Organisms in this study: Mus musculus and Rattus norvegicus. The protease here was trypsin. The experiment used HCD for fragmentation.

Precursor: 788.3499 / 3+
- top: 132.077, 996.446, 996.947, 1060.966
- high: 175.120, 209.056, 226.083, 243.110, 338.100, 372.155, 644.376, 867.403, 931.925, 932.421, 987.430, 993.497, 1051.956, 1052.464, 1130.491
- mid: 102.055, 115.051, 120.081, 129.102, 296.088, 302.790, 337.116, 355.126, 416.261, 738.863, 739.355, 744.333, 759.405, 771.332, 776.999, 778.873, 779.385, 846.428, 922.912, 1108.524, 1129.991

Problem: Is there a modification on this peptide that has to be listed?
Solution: Yes, it bears carbamidomethylation on C6.

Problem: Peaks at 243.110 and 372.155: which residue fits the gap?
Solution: Gap of 129.045 observed, consistent with residue mass 129.043 for glutamate (E).

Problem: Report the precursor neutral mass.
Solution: 2362.028 Da, which is the difference m/z − 1.00728 multiplied by 3.

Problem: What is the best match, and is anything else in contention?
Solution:
1. NQEEEC[+57.0215]PPRDDFSDVEQLR, probability 99%

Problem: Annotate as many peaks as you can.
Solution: 996.947 is y(16) 2+ iso1, 1060.966 is y(17) 2+, 996.446 is y(16) 2+, 243.110 is b(2), 932.421 is y(15) 2+ iso1, 867.403 is y(14) 2+, 226.083 is b(2)-NH3, 931.925 is y(15) 2+, 644.376 is y(5), 1052.464 is y(17)-NH3 2+, 1051.956 is y(17)-H2O 2+, 993.497 is y(8), 175.120 is y(1), 372.155 is b(3), 987.430 is y(16)-H2O 2+, 778.873 is y(13)-NH3 2+, 416.261 is y(3), 922.912 is y(15)-H2O 2+, 846.428 is y(7), 738.863 is y(12) 2+, 1108.524 is y(9), 759.405 is y(6), 102.055 is immonium E, 120.081 is immonium F, 355.126 is b(3)-NH3

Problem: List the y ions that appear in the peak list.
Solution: y1, y3, y5, y6, y7, y8, y9, y12, y14, y15, y16 and y17.